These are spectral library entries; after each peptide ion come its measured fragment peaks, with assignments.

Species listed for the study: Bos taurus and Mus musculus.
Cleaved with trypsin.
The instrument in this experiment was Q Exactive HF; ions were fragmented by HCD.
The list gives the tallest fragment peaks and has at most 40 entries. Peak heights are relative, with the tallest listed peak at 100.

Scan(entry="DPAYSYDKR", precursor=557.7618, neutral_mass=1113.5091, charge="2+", MZ=np.array([84.045, 86.097, 110.072, 123.650, 129.102, 136.076, 138.825, 141.103, 149.252, 153.104, 169.097, 174.247, 175.119, 185.092, 213.086, 213.826, 213.851, 249.162, 266.114, 272.170, 284.124, 301.792, 303.213, 487.182, 500.251, 581.300, 668.337, 831.396, 902.432, 1144.399, 1152.678]), h=np.array([15, 16, 29, 11, 17, 21, 11, 19, 10, 11, 23, 12, 57, 54, 57, 18, 53, 14, 18, 14, 76, 14, 100, 12, 20, 12, 57, 59, 39, 16, 14]), label=["", "", "", "", "", "immonium Y", "", "PA-CO internal", "", "", "PA internal", "", "y1", "a2", "b2", "", "", "", "b3-H2O", "", "b3", "", "y2", "", "y8++", "y4", "y5", "y6", "y7", "", ""])
Assignment confidence: 99%

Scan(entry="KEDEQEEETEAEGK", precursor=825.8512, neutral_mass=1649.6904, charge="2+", MZ=np.array([124.327, 129.102, 130.087, 147.113, 186.125, 189.683, 204.134, 213.853, 213.878, 240.134, 258.146, 283.983, 301.798, 315.168, 333.178, 360.139, 365.104, 373.173, 403.299, 404.214, 415.234, 502.223, 533.254, 634.303, 763.334, 816.849, 888.360, 892.387, 999.409, 1017.398, 1018.975, 1021.427, 1100.429, 1149.490, 1247.484, 1318.533, 1393.554, 1447.565, 1522.590]), h=np.array([13, 100, 17, 17, 15, 11, 97, 34, 28, 28, 15, 10, 22, 40, 22, 13, 43, 18, 11, 44, 11, 11, 26, 27, 14, 15, 18, 27, 13, 24, 15, 31, 19, 18, 22, 18, 36, 18, 23]), label=["", "y1-H2O", "y1-NH3", "y1", "y2-H2O", "", "y2", "", "", "b2-H2O", "b2", "", "", "y3-H2O", "y3", "EET internal", "", "b3", "", "y4", "", "b4", "y5", "y6", "y7", "prec-H2O++", "b7", "y8", "", "b8", "", "y9", "b9-H2O", "y10", "b10", "b11", "y12", "b12", "y13"])
Assignment confidence: 99%

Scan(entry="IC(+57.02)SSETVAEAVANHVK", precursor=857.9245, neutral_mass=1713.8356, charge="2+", MZ=np.array([129.102, 131.118, 136.075, 157.060, 174.160, 226.454, 229.118, 246.125, 248.069, 257.095, 270.143, 274.122, 301.803, 328.185, 383.240, 387.148, 427.250, 446.131, 497.280, 547.190, 568.314, 588.311, 667.383, 705.376, 706.381, 738.418, 758.623, 777.418, 792.395, 793.362, 827.201, 867.468, 902.445, 938.507, 1037.558, 1138.599, 1160.088, 1441.722]), h=np.array([44, 39, 19, 12, 41, 11, 16, 14, 16, 19, 21, 52, 13, 38, 27, 12, 28, 16, 27, 13, 41, 14, 16, 15, 58, 32, 11, 100, 20, 84, 11, 23, 21, 83, 38, 34, 14, 44]), label=["y1-H2O", "", "", "", "", "", "", "a2", "", "", "", "b2", "", "", "y3", "", "", "", "y4", "", "y5", "", "y6", "", "", "y7", "", "", "", "", "", "y8", "", "y9", "y10", "y11", "", "y14"])
Assignment confidence: 99%

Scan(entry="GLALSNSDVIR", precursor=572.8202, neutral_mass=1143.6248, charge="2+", MZ=np.array([86.097, 104.053, 129.102, 136.075, 143.118, 147.113, 157.134, 171.113, 175.119, 179.048, 183.149, 185.129, 185.165, 197.128, 200.103, 203.121, 211.144, 213.160, 214.769, 215.139, 229.155, 242.150, 248.160, 255.145, 257.125, 268.164, 288.203, 326.244, 328.161, 342.214, 361.244, 370.207, 387.270, 413.249, 589.331, 703.373, 790.406, 903.487, 913.494, 974.523]), h=np.array([77, 11, 18, 15, 64, 17, 26, 80, 39, 12, 18, 14, 11, 26, 13, 39, 14, 25, 13, 10, 10, 77, 33, 11, 30, 10, 10, 11, 12, 46, 23, 15, 19, 16, 13, 25, 100, 32, 11, 20]), label=["immonium L/I", "", "", "", "a2", "", "LA-CO internal", "b2", "y1", "", "", "LA internal", "VI-CO internal", "", "", "", "", "VI internal", "", "", "", "b3", "", "", "", "", "y2", "", "", "", "", "", "y3", "", "y5", "y6", "y7", "y8", "", "y9"])
Assignment confidence: 99%